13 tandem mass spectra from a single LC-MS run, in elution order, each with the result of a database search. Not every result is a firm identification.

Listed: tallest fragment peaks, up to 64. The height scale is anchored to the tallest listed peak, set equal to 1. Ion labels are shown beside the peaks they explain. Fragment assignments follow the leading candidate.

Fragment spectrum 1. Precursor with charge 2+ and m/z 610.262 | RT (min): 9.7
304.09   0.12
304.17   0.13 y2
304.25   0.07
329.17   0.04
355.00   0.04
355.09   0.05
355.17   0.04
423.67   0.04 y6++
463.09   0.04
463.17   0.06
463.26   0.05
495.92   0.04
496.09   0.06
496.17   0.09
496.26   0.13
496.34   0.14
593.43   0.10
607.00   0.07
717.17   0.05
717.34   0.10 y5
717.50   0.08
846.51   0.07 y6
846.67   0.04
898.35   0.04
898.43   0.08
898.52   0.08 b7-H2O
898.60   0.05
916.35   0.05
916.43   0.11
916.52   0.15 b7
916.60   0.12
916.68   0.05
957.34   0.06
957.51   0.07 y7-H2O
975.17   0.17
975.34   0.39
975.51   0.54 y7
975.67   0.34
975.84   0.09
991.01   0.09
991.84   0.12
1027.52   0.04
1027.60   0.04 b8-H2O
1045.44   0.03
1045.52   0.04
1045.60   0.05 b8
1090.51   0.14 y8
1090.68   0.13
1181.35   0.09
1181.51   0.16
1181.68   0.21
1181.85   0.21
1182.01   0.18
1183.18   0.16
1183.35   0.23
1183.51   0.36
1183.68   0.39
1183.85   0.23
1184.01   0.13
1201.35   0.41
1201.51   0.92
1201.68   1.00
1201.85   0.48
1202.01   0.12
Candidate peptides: {"EDEEQREER": "80%"}

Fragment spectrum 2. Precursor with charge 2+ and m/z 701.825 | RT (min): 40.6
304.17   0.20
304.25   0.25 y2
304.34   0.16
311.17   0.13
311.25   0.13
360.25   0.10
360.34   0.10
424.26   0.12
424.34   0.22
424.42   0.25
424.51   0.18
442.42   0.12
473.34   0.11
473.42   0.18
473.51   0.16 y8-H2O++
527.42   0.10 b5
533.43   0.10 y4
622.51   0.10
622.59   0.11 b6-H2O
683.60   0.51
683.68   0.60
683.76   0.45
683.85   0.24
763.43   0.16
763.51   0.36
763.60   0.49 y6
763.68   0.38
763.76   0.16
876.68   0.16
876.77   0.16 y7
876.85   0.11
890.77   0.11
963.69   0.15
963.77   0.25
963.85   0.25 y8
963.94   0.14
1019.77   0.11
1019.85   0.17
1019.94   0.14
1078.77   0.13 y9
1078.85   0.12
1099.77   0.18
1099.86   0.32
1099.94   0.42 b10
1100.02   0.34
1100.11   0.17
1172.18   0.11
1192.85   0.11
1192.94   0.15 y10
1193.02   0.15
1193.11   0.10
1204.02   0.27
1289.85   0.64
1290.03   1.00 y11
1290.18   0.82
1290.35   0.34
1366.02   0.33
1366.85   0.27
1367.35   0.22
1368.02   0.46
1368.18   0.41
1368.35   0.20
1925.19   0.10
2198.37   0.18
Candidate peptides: {"LPNDSITENDER": "90%"}

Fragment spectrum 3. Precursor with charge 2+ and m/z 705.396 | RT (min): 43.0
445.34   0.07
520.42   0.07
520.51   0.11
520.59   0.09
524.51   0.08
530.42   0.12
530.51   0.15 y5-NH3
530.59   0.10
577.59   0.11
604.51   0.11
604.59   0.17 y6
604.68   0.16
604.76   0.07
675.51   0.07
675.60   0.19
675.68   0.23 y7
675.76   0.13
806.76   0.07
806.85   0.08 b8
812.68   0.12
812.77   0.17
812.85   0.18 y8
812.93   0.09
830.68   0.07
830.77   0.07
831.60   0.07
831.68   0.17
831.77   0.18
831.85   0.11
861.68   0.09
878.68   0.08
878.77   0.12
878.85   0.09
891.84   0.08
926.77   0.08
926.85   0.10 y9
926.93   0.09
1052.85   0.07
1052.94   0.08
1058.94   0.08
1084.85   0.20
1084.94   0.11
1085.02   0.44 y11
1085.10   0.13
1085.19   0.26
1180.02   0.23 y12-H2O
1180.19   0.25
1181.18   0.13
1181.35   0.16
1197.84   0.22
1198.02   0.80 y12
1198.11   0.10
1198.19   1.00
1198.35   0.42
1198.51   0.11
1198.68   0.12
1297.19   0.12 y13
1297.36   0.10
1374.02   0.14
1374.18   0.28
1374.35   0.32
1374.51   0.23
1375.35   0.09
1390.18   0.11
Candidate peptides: {"IVLGTNHAGTTAVR": "60%"}

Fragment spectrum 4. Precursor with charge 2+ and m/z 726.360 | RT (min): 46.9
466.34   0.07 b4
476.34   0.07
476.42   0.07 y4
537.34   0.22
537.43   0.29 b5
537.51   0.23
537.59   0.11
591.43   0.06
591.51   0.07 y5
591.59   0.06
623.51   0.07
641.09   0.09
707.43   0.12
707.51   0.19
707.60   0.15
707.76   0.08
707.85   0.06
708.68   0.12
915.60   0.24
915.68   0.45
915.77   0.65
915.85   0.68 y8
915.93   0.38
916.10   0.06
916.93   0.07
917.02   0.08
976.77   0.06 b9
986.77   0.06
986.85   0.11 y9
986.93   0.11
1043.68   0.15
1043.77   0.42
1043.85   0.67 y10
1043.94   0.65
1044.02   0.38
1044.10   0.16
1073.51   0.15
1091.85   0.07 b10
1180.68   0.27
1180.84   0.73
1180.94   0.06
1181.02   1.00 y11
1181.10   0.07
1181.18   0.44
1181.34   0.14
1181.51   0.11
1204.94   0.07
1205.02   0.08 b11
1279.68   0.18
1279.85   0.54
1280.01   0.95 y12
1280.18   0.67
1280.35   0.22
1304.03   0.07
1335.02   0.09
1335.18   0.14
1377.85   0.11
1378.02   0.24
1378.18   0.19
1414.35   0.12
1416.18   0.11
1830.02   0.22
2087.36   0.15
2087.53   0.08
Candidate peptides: {"(cam)-DVHGAPLNDDITK": "30%", "D(cam)VHGAPLNDDITK": "5%"}
These differ only in where the modification sits.

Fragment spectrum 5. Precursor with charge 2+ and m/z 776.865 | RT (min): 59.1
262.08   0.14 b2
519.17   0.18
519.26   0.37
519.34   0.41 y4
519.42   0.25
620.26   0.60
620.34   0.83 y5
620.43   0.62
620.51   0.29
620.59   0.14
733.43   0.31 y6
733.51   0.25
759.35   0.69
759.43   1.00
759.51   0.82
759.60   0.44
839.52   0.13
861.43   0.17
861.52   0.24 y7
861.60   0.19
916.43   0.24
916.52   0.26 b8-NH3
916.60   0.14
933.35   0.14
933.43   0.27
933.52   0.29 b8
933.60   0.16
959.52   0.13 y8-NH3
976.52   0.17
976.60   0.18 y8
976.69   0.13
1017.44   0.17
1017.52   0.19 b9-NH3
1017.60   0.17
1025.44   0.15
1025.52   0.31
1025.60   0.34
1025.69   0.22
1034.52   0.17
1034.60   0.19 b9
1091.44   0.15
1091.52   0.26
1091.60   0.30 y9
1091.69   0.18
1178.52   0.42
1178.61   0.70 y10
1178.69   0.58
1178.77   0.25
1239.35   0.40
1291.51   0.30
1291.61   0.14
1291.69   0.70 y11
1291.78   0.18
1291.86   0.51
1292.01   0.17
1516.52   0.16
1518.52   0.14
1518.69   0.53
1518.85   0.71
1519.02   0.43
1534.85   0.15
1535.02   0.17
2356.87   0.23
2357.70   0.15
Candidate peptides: {"FNLSDDQITSEQR": "90%"}

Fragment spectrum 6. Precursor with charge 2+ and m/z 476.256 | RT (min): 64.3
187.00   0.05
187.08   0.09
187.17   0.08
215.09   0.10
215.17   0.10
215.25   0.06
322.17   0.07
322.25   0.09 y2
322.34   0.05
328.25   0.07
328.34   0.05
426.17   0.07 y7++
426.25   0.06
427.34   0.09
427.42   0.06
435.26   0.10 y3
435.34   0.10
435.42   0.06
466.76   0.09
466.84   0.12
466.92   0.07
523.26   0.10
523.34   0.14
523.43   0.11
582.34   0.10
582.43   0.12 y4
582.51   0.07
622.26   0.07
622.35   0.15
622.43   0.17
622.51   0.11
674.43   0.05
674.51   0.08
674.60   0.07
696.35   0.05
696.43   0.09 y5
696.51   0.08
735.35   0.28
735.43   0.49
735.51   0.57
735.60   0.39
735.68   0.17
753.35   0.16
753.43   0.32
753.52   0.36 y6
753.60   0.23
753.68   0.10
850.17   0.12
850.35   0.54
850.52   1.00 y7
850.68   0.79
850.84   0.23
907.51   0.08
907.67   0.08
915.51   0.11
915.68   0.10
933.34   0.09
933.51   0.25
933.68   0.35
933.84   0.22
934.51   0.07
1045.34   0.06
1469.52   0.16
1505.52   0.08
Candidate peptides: {"TPGNFIFR": "90%"}

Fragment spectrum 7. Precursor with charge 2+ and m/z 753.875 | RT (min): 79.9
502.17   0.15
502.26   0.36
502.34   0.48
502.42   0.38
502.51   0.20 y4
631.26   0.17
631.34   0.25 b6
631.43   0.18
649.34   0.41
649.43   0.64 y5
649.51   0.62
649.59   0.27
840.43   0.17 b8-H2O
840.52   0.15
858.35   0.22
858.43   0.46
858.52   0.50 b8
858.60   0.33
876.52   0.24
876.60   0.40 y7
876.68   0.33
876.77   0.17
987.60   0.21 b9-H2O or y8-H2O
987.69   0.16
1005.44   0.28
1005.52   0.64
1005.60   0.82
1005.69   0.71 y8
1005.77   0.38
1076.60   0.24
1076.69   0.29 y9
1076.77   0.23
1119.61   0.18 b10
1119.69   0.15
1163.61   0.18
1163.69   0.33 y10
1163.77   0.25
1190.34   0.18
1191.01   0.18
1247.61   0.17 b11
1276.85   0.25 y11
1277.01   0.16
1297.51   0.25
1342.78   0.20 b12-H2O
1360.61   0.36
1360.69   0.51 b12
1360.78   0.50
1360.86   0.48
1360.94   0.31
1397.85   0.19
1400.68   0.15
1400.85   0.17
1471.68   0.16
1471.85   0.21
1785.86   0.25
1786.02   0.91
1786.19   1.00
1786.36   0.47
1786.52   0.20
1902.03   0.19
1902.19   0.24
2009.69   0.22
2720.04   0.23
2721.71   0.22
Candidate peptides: {"DDLSAEQVFNQIK": "99%"}

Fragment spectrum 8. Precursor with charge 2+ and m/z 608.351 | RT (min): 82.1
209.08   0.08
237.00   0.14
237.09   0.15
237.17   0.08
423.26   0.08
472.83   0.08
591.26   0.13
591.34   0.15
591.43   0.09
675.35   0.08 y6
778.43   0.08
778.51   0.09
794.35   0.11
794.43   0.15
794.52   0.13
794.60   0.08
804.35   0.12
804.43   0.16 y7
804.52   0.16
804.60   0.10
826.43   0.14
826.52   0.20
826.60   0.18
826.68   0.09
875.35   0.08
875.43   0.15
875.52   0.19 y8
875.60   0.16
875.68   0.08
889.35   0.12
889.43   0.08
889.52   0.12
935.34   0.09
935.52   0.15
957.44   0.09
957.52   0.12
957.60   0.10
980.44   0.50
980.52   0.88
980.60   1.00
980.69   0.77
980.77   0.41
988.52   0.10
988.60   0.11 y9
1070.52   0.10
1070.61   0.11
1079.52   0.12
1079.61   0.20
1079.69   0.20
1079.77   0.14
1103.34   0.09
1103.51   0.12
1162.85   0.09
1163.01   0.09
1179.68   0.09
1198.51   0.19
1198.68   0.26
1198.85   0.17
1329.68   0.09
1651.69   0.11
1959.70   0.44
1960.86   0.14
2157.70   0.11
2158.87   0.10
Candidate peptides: {"LNLAEISNLTK": "70%"}

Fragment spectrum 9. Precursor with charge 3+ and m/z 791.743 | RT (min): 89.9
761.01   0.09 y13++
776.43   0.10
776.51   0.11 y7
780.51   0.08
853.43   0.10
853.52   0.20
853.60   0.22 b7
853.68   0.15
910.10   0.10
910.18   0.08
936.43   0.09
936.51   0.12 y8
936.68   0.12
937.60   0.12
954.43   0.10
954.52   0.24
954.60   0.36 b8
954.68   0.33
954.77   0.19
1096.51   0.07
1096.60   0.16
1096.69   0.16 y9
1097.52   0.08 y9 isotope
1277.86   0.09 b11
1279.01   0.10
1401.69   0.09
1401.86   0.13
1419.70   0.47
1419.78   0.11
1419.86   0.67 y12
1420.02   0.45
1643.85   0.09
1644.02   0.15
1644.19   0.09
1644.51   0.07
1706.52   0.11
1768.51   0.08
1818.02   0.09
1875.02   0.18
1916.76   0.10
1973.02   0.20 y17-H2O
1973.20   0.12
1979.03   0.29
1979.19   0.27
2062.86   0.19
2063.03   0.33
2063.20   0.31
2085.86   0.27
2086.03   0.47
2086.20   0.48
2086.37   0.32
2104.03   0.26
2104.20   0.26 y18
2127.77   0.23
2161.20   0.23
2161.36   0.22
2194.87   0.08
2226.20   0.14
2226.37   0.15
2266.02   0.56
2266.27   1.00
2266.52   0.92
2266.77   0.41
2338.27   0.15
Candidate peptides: {"(cam)-VLLENNITPIIC(cam)C(cam)GETLQTK": "35%"}

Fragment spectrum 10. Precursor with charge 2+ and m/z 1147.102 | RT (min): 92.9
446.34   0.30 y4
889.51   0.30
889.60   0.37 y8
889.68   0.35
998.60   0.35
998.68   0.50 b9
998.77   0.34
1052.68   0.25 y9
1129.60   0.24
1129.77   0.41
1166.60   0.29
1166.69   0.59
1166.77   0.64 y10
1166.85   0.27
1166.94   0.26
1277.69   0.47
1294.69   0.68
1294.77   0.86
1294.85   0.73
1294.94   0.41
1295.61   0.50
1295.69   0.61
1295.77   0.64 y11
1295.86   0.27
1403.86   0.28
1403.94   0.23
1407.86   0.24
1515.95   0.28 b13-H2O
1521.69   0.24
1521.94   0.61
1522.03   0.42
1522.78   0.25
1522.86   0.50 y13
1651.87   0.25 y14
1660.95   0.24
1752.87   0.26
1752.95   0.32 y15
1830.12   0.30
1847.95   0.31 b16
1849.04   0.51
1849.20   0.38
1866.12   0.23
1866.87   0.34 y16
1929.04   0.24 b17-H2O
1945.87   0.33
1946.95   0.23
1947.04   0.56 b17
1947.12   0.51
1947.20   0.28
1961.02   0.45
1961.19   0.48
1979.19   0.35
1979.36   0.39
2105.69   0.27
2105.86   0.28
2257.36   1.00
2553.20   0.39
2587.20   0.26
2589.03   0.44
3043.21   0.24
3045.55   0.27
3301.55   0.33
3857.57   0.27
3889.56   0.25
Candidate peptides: {"TLVLNTENIQ(deam)NYEQSVVLSK": "65%", "TLVLNTEN(deam)IQNYEQSVVLSK": "20%", "TLVLNTENIQNYEQSVVLSK via the M+1 peak": "10%"}

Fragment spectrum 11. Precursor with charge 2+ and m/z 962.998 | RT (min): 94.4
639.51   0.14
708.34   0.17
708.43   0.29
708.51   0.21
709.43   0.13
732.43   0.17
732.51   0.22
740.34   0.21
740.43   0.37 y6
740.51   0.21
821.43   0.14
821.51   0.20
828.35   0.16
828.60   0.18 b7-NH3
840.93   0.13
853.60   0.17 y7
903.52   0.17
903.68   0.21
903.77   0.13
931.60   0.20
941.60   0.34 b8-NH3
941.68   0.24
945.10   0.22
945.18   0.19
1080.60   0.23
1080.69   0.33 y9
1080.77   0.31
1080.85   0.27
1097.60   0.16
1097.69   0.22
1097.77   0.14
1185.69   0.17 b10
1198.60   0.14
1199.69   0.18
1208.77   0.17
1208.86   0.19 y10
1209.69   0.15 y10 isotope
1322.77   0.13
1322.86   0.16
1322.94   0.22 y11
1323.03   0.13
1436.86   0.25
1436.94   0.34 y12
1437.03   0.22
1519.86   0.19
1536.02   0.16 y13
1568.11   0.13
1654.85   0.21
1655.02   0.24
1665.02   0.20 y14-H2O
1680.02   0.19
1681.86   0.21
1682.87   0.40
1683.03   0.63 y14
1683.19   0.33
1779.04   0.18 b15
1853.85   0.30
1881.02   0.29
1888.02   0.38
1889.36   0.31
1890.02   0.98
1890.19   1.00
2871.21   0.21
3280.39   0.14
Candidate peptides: {"IEFVNNQINIM(ox)FEGIK": "90%"}

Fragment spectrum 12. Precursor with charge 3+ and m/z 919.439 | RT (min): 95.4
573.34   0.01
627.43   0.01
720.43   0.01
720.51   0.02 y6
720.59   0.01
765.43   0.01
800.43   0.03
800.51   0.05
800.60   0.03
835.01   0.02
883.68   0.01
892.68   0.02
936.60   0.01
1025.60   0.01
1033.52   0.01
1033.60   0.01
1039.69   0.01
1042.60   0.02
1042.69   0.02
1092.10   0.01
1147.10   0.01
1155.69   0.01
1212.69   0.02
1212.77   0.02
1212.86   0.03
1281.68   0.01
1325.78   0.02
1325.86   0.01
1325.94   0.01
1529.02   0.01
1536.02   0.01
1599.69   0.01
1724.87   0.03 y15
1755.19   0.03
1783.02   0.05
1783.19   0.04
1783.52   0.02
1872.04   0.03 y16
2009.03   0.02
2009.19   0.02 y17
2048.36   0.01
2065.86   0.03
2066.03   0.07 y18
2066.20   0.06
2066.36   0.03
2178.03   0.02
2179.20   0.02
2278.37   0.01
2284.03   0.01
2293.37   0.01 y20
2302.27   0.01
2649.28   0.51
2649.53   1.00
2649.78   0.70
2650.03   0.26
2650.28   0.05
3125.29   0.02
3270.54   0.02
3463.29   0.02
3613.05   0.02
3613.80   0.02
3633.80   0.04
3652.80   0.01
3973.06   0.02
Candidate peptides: {"YGLENIGHFGLASDC(cam)YTHFTSPIR via the M+1 peak": "90%"}

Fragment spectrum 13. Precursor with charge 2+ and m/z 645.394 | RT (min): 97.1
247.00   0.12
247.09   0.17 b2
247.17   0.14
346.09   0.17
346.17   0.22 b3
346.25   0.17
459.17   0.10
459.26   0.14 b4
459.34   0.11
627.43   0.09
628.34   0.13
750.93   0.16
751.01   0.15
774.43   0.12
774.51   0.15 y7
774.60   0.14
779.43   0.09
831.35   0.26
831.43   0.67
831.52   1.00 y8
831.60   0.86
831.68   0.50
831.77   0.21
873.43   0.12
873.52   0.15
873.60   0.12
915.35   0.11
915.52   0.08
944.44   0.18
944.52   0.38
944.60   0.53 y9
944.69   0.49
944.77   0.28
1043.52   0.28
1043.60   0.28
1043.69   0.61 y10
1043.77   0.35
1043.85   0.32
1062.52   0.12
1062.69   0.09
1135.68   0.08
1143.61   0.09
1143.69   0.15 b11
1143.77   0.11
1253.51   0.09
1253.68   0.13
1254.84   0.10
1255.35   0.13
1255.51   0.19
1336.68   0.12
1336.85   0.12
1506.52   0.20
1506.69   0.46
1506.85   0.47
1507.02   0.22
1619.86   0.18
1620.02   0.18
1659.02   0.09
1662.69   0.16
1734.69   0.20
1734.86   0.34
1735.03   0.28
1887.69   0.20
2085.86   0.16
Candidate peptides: {"VFVLGSNLSLLK": "75%"}

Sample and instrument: Species in the dataset: Mycoplasmoides genitalium G37 and Mycoplasma mycoides subsp. capri str. GM12. Proteins were cut into peptides with trypsin. Spectra from LTQ Orbitrap Velos Pro. MS2 resolution: low (0.5 m/z tolerance).